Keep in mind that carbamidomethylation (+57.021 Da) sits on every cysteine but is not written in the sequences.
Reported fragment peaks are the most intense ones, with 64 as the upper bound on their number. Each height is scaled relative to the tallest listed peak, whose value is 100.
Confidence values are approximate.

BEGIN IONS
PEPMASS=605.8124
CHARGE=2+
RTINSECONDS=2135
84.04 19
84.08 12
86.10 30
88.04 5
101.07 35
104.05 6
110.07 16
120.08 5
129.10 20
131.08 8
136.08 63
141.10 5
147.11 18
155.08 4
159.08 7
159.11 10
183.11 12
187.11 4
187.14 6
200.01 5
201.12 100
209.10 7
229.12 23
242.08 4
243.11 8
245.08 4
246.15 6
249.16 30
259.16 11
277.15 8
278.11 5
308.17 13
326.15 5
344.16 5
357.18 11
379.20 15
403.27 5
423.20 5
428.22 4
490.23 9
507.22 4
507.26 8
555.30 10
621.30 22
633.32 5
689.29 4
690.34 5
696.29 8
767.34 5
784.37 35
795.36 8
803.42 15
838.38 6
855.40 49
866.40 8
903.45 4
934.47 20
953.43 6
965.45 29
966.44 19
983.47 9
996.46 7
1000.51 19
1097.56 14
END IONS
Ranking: {"YLMGIDDAGKK": "99%"}
Calculated mass: 1209.6064 Da | Intensity explained: 27% | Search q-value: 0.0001 | Measured neutral mass: 1209.610 Da
Assigned peaks:
* 136.08 = Imm-Y
* 249.16 = a2+
* 86.10 = Imm-L/I
* 934.47 = y9+
* 129.10 = y1-H2O+
* 147.11 = y1+
* 803.42 = y8+
* 84.08 = Imm-K-NH3
* 277.15 = b2+
* 104.05 = Imm-M
* 403.27 = y4+
* 633.32 = y6+
* 88.04 = Imm-D
Likely also present: DLQAYNQTMK/2 at m/z 606.29, with b2+ 229.12, b3+ 357.18, y3+ 379.20, b4+ 428.22, y4+ 507.26, y5+ 621.30, y6+ 784.37, y7+ 855.40, y8+ 983.47

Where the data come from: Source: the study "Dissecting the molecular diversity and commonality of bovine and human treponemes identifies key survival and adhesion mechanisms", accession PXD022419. The sample: organism: Treponema phagedenis; material: cell pellet. The protein sample was treated with trypsin for digestion. The mass spectrometer used for acquisition was Q Exactive.